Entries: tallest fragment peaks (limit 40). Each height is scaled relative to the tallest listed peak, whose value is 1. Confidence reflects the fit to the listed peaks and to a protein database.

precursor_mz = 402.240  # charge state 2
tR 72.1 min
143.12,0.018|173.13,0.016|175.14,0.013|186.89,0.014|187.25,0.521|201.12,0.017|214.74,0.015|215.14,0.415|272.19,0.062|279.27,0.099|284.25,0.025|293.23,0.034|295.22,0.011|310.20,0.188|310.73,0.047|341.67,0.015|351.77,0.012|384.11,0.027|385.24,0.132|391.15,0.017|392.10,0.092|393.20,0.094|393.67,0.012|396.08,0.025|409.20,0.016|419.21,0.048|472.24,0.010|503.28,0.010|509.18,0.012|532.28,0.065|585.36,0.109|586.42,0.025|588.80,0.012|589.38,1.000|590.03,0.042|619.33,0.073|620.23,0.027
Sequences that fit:
  TLGFLPR: 99%
Formula: C38H62N10O9
Explained intensity: 66%
Backbone bonds with an ion: 2 of 6
Protein's organism: Prymnesium parvum
Neutral mass: 802.465 Da
Order not shown by the fragments: T1-L2, G3-F4, L5-R7
Fragment assignments:
385.24: y3
589.38: y5
215.14: b2
419.21: b4
187.25: a2
393.20: parent-18^2+

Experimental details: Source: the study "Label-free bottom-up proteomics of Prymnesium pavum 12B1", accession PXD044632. Sample: Prymnesium parvum. Sample details: strain: 12B1; material: lyophilized cell pellet; extract: tryptic peptides (urea/SDS lysate). The protease used was trypsin. The instrument in this experiment was Orbitrap Fusion; ions were fragmented by CID. Expect fragment mass errors of up to 0.5 m/z.